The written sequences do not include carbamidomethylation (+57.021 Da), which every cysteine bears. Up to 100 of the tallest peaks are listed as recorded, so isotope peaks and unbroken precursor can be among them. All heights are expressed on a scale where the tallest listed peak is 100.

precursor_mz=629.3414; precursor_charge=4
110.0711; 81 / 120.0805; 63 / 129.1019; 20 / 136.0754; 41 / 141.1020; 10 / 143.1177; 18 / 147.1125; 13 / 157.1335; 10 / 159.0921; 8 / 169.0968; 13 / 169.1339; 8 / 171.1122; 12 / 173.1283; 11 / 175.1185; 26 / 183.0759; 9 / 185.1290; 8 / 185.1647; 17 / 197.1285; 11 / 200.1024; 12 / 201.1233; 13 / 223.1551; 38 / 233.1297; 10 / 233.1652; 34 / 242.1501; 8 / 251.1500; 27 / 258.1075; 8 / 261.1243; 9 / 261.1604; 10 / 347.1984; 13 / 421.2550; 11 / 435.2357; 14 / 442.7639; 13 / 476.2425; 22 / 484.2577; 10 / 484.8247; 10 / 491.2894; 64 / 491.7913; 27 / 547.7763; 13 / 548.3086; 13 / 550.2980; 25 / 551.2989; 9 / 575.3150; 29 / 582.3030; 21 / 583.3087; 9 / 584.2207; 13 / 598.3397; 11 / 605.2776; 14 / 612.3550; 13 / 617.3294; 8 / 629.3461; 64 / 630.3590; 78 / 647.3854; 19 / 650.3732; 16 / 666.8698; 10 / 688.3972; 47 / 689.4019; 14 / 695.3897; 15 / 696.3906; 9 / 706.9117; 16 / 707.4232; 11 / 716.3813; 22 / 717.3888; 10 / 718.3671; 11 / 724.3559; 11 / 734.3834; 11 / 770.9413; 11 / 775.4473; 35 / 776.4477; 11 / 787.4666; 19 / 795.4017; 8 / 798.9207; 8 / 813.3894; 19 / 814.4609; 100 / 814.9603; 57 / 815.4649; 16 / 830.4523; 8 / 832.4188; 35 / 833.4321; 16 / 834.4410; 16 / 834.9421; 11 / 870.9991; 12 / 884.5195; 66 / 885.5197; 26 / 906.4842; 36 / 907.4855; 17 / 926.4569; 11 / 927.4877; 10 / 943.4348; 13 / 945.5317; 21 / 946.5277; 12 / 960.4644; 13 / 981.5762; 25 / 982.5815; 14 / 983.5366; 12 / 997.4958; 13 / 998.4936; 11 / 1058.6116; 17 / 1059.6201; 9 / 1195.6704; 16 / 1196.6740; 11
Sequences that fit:
#1 HIGIEPSLATYHHIIHLFYPR [0.99]
Formula: C120H176N32O28; Precursor mass error: +1.3 ppm; Share of listed intensity explained: 27%; Species: Mus musculus; Neutral mass: 2513.336 Da
Peak identities:
ion	m/z
y(1)	175.1185
y(3)	435.2357
y(4)	582.3030
y(5)	695.3897
y(7)	945.5317
y(8)	1058.6116
y(9)	1195.6704
y(9)++	598.3397
y(10)++	666.8698
y(12)++	798.9207
y(13)++	834.4410
b(2)	251.1500
b(4)	421.2550
b(5)	550.2980
b(7)	734.3834
a(2)	223.1551
H immonium	110.0711
F immonium	120.0805
Y immonium	136.0754
b(5) isotope	551.2989
y(4) isotope	583.3087
y(5) isotope	696.3906
y(13)++ isotope	834.9421
y(7) isotope	946.5277
y(8) isotope	1059.6201
y(9) isotope	1196.6740
Probable second peptide in the scan: SPLHLVQMPPVIVETAR (3+), giving y(4) 476.2425, y(5) 575.3150, b(6) 647.3854, y(6) 688.3972, b(7) 775.4473, y(7) 787.4666, y(8) 884.5195, b(8) 906.4842, y(9) 981.5762

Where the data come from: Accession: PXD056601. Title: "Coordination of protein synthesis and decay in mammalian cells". The sample was sourced from Mus musculus. The peptides come from proteins digested with trypsin. Mass spectrometer: Orbitrap Exploris 480. Fragmentation method: HCD.